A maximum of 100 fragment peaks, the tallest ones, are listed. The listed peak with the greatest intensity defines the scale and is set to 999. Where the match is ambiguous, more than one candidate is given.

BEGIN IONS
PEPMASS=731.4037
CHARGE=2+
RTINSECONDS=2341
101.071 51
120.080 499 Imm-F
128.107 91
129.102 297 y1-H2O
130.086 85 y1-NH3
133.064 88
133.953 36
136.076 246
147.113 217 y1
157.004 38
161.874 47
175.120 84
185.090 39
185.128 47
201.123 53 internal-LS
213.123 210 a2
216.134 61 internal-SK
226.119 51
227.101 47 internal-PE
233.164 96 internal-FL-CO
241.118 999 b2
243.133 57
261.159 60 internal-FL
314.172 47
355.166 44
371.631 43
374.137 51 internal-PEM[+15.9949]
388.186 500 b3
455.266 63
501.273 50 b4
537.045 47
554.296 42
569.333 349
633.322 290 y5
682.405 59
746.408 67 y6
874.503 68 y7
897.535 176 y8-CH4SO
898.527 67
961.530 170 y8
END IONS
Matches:
1. [+26.0157]-VDFLSKLPEM[+15.9949]LK	85%
Modified residues: an acetaldehyde adduct on the N-terminus and oxidation on M10
Theoretical neutral mass: 1460.7949 Da
Precursor mass error: -1.4 ppm
Matched intensity: 71%
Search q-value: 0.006
From protein: Glutathione S-transferase class-mu 26 kDa isozyme (P08515)
Position in protein: 120-131
Protein's organism: Schistosoma japonicum
Neutral mass: 1460.793 Da
Order not shown by the fragments: V1-D2, P8-L11

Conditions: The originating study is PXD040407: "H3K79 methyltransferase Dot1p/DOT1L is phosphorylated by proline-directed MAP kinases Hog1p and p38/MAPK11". The sample was taken from Saccharomyces cerevisiae. Experimental condition: material: purified Dot1p protein (gel band). Proteolysis: trypsin. Measurements were performed with Q Exactive HF as the instrument.